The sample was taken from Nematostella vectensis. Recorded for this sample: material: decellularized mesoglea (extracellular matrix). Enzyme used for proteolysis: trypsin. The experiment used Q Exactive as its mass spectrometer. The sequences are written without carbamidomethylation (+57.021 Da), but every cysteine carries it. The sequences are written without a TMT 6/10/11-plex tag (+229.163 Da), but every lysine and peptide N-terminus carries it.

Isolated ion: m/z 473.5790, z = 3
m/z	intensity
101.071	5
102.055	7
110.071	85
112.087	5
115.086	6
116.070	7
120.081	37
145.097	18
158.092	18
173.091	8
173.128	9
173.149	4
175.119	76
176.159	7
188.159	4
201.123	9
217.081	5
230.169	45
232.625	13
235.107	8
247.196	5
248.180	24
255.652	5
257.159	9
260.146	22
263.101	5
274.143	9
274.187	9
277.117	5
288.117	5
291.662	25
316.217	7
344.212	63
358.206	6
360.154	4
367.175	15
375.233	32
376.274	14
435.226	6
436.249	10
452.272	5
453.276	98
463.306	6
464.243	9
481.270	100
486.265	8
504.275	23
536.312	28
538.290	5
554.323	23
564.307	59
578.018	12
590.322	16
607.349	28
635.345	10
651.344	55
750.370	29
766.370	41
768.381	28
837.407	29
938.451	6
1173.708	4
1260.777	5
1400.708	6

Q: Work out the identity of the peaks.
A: 175.12: y1 | 274.19: y2 | 375.23: y3 | 504.28: y4 | 651.34: y5 | 766.37: y6 | 837.41: y7 | 938.45: y8 | 344.21: b1 | 481.27: b2 | 291.66: b3++ | 768.38: b5 | 158.09: y1-NH3 | 257.16: y2-NH3 | 358.21: y3-NH3 | 486.27: y4-H2O | 464.24: b2-NH3 | 232.63: b2-NH3++ | 564.31: b3-H2O | 635.35: b4-H2O | 750.37: b5-H2O | 316.22: a1 | 453.28: a2 | 554.32: a3 | 145.10: internal TA-CO | 173.09: internal TA | 173.13: internal TV-CO | 201.12: internal TV | 235.11: internal DF-CO | 263.10: internal DF | 277.12: internal FE | 288.12: internal TAD | 102.06: imm E | 110.07: imm H | 112.09: imm R-NH3 | 120.08: imm F | 230.17: cleaved tag

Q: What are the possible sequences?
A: NHTADFETVR, near certain